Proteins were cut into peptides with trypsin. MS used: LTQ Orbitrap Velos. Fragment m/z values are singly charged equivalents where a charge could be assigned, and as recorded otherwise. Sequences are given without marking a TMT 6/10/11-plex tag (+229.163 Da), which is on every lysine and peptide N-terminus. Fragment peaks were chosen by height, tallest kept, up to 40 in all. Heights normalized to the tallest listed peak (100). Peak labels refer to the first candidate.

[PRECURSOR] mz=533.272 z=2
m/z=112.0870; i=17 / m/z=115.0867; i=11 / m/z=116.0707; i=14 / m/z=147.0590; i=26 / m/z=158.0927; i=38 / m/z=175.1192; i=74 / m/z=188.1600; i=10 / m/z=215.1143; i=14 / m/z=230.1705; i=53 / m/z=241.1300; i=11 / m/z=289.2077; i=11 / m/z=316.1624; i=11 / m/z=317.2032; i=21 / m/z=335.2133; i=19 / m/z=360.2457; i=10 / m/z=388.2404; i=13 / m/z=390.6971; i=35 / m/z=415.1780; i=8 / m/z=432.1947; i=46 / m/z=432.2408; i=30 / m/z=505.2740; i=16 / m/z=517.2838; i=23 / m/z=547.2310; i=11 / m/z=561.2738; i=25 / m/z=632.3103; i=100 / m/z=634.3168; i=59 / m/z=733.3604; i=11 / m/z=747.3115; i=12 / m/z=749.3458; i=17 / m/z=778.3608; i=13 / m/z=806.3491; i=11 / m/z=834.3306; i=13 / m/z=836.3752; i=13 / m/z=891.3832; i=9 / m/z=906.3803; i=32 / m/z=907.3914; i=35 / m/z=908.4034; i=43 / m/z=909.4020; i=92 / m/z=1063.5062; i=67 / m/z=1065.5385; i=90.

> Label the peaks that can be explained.
175.1192 y1+
505.2740 y5+
634.3168 y6+
749.3458 y7+
317.2032 b1+
561.2738 b3+
632.3103 b4+
733.3604 b5+
158.0927 y1-NH3+
215.1143 y2-NH3+
316.1624 y3-NH3+
289.2077 a1+
1065.5385 parent+
112.0870 immonium R-NH3
230.1705 cleaved tag

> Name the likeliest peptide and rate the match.
SN[Deamidated]EATTGR, probability 99%

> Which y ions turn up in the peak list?
y1, y5, y6 and y7.